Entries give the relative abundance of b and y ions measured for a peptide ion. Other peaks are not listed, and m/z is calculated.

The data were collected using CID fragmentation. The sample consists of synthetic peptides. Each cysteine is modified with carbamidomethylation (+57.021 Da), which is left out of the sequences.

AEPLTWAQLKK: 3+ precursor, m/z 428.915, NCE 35
  (138.108;0.01) <y2++>
  (147.113;0.01) <y1+>
  (194.650;0.01) <y3++>
  (201.087;0.54) <b2+>
  (258.679;0.01) <y4++>
  (275.208;0.01) <y2+>
  (294.197;0.01) <y5++>
  (298.140;0.01) <b3+>
  (387.237;0.01) <y6++>
  (388.292;0.01) <y3+>
  (411.224;0.03) <b4+>
  (437.761;0.01) <y7++>
  (494.303;0.02) <y8++>
  (516.350;0.01) <y4+>
  (542.829;1.00) <y9++>
  (569.816;0.01) <b10++>
  (607.351;0.02) <y10++>
  (698.351;0.01) <b6+>
  (769.388;0.01) <b7+>
  (773.467;0.01) <y6+>
  (874.515;0.01) <y7+>
  (897.446;0.01) <b8+>
  (987.599;0.01) <y8+>
  (1010.531;0.01) <b9+>

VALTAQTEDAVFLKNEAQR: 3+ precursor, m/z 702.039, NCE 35
  (252.132;0.01) <y4++>
  (284.197;0.04) <b3+>
  (303.178;0.01) <y2+>
  (309.154;0.01) <y5++>
  (373.201;0.02) <y6++>
  (374.215;0.02) <y3+>
  (385.245;0.05) <b4+>
  (456.282;0.06) <b5+>
  (503.257;0.04) <y4+>
  (503.277;0.04) <y8++>
  (552.812;0.03) <y9++>
  (584.340;0.04) <b6+>
  (588.330;0.07) <y10++>
  (617.300;0.09) <y5+>
  (645.844;0.89) <y11++>
  (685.388;0.11) <b7+>
  (710.365;0.05) <y12++>
  (744.409;0.01) <b14++>
  (745.395;0.02) <y6+>
  (760.889;0.24) <y13++>
  (801.430;0.01) <b15++>
  (814.430;0.02) <b8+>
  (824.918;0.47) <y14++>
  (858.479;0.02) <y7+>
  (860.437;0.78) <y15++>
  (865.952;0.02) <b16++>
  (901.470;0.06) <b17++>
  (910.961;1.00) <y16++>
  (929.457;0.04) <b9+>
  (965.499;0.02) <b18++>
  (967.503;0.70) <y17++>
  (1000.495;0.01) <b10+>
  (1003.021;0.13) <y18++>
  (1005.548;0.02) <y8+>
  (1099.563;0.01) <b11+>
  (1104.616;0.01) <y9+>
  (1175.653;0.01) <y10+>
  (1246.631;0.01) <b12+>
  (1290.680;0.01) <y11+>
  (1359.715;0.01) <b13+>

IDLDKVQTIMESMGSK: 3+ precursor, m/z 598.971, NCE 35
  (229.118;0.09) <b2+>
  (234.145;0.01) <y2+>
  (255.123;0.01) <y5++>
  (291.166;0.02) <y3+>
  (293.166;0.01) <b5++>
  (319.644;0.01) <y6++>
  (342.202;0.02) <b3+>
  (385.165;0.04) <y7++>
  (406.729;0.02) <b7++>
  (422.207;0.03) <y4+>
  (441.707;0.03) <y8++>
  (457.229;0.08) <b4+>
  (457.253;0.08) <b8++>
  (492.230;0.04) <y9++>
  (509.239;0.07) <y5+>
  (513.795;0.07) <b9++>
  (556.260;0.05) <y10++>
  (579.315;0.05) <b10++>
  (585.324;0.03) <b5+>
  (638.281;0.14) <y6+>
  (643.837;0.02) <b11++>
  (669.841;0.05) <y12++>
  (684.393;0.09) <b6+>
  (687.353;0.02) <b12++>
  (727.355;0.16) <y13++>
  (752.873;0.01) <b13++>
  (769.322;0.35) <y7+>
  (781.384;0.06) <b14++>
  (783.897;1.00) <y14++>
  (812.451;0.03) <b7+>
  (841.410;0.32) <y15++>
  (882.406;0.03) <y8+>
  (913.499;0.08) <b8+>
  (983.454;0.04) <y9+>
  (1026.583;0.03) <b9+>
  (1111.512;0.01) <y10+>
  (1157.623;0.01) <b10+>
  (1210.581;0.01) <y11+>
  (1338.676;0.01) <y12+>
  (1373.698;0.01) <b12+>

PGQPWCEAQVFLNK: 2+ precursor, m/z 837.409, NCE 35
  (261.156;0.06) <y2+>
  (283.140;0.18) <b3+>
  (374.240;0.10) <y3+>
  (380.193;0.02) <b4+>
  (410.240;0.01) <y7++>
  (521.308;0.27) <y4+>
  (554.776;0.01) <y9++>
  (566.272;0.05) <b5+>
  (620.377;0.12) <y5+>
  (647.816;0.01) <y10++>
  (696.342;0.33) <y11++>
  (726.303;0.05) <b6+>
  (748.435;0.08) <y6+>
  (760.372;0.06) <y12++>
  (788.882;0.01) <y13++>
  (819.472;0.18) <y7+>
  (855.345;0.06) <b7+>
  (926.383;0.06) <b8+>
  (948.515;0.15) <y8+>
  (1054.441;0.16) <b9+>
  (1108.546;0.23) <y9+>
  (1153.510;0.27) <b10+>
  (1294.625;0.08) <y10+>
  (1300.578;0.14) <b11+>
  (1391.678;1.00) <y11+>
  (1413.662;0.14) <b12+>
  (1519.736;0.01) <y12+>
  (1527.705;0.03) <b13+>
  (1576.758;0.01) <y13+>

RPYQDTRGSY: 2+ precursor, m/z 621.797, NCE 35
  (182.081;0.01) <y1+>
  (254.161;0.02) <b2+>
  (269.113;0.01) <y2+>
  (292.145;0.01) <y5++>
  (326.135;0.01) <y3+>
  (330.659;0.01) <b5++>
  (349.659;0.01) <y6++>
  (381.182;0.01) <b6++>
  (417.224;0.01) <b3+>
  (459.233;0.07) <b7++>
  (482.236;0.01) <y4+>
  (487.744;0.02) <b8++>
  (495.220;0.01) <y8++>
  (531.260;0.08) <b9++>
  (543.746;0.02) <y9++>
  (545.283;0.02) <b4+>
  (583.283;1.00) <y5+>
  (660.310;0.94) <b5+>
  (698.310;0.01) <y6+>
  (761.358;0.02) <b6+>
  (826.369;0.01) <y7+>
  (917.459;0.01) <b7+>
  (974.480;0.01) <b8+>
  (989.432;0.03) <y8+>
  (1086.485;0.08) <y9+>

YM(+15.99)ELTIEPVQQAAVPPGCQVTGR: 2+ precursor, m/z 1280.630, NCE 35
  (432.257;0.01) <y4+>
  (440.149;0.01) <b3+>
  (553.233;0.01) <b4+>
  (560.315;0.01) <y5+>
  (571.293;0.01) <y11++>
  (606.811;0.01) <y12++>
  (654.280;0.01) <b5+>
  (720.346;0.01) <y6+>
  (767.364;0.01) <b6+>
  (777.367;0.02) <y7+>
  (784.404;0.01) <y15++>
  (874.420;0.01) <y8+>
  (896.407;0.01) <b7+>
  (897.452;0.01) <y17++>
  (971.473;1.00) <y9+>
  (993.460;0.01) <b8+>
  (1004.518;0.01) <y19++>
  (1061.060;0.01) <y20++>
  (1070.541;0.04) <y10+>
  (1092.528;0.01) <b9+>
  (1125.581;0.01) <y21++>
  (1141.578;0.02) <y11+>
  (1199.099;0.01) <y22++>
  (1212.615;0.01) <y12+>
  (1220.587;0.01) <b10+>
  (1340.674;0.01) <y13+>
  (1348.645;0.01) <b11+>
  (1419.682;0.01) <b12+>
  (1468.733;0.01) <y14+>
  (1490.720;0.01) <b13+>
  (1567.801;0.01) <y15+>
  (1589.788;0.33) <b14+>
  (1664.854;0.05) <y16+>
  (1686.841;0.01) <b15+>
  (1793.896;0.03) <y17+>
  (1840.915;0.01) <b17+>
  (1906.980;0.01) <y18+>

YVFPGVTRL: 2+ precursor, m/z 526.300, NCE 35
  (244.663;0.01) <y4++>
  (263.139;0.46) <b2+>
  (273.174;0.01) <y5++>
  (288.203;0.01) <y2+>
  (389.251;0.05) <y3+>
  (395.235;1.00) <y7++>
  (410.207;0.41) <b3+>
  (444.769;0.01) <y8++>
  (460.753;0.07) <b8++>
  (488.319;0.02) <y4+>
  (507.260;0.02) <b4+>
  (545.341;0.09) <y5+>
  (564.282;0.01) <b5+>
  (642.393;0.99) <y6+>
  (663.350;0.03) <b6+>
  (764.398;0.01) <b7+>
  (789.462;0.67) <y7+>
  (888.530;0.01) <y8+>
  (920.499;0.01) <b8+>

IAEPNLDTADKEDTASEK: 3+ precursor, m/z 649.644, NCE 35
  (185.128;0.02) <b2+>
  (268.140;0.01) <y5++>
  (276.155;0.01) <y2+>
  (314.171;0.06) <b3+>
  (363.187;0.01) <y3+>
  (390.175;0.01) <y7++>
  (411.224;0.01) <b4+>
  (434.225;0.01) <y4+>
  (454.222;0.01) <y8++>
  (511.735;0.01) <y9++>
  (525.267;0.01) <b5+>
  (535.272;0.02) <y5+>
  (597.778;0.03) <y11++>
  (638.351;0.01) <b6+>
  (655.291;0.03) <y12++>
  (706.831;0.01) <b13++>
  (711.833;0.01) <y13++>
  (753.378;0.01) <b7+>
  (757.354;0.01) <b14++>
  (768.855;0.02) <y14++>
  (779.342;0.01) <y7+>
  (792.873;0.01) <b15++>
  (817.381;1.00) <y15++>
  (854.425;0.01) <b8+>
  (881.903;0.58) <y16++>
  (907.437;0.01) <y8+>
  (917.421;0.27) <y17++>
  (925.463;0.01) <b9+>
  (1022.464;0.01) <y9+>
  (1040.490;0.01) <b10+>
  (1168.584;0.01) <b11+>
  (1194.548;0.01) <y11+>
  (1309.575;0.01) <y12+>
  (1422.659;0.01) <y13+>

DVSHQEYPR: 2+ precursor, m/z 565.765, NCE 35
  (175.119;0.05) <y1+>
  (215.103;0.03) <b2+>
  (220.100;0.01) <b4++>
  (272.172;0.19) <y2+>
  (282.642;0.01) <y4++>
  (284.130;0.01) <b5++>
  (302.135;0.02) <b3+>
  (346.672;0.01) <y5++>
  (415.201;0.39) <y6++>
  (430.183;0.01) <b7++>
  (435.235;0.35) <y3+>
  (439.194;0.09) <b4+>
  (458.717;1.00) <y7++>
  (478.709;0.01) <b8++>
  (508.251;0.37) <y8++>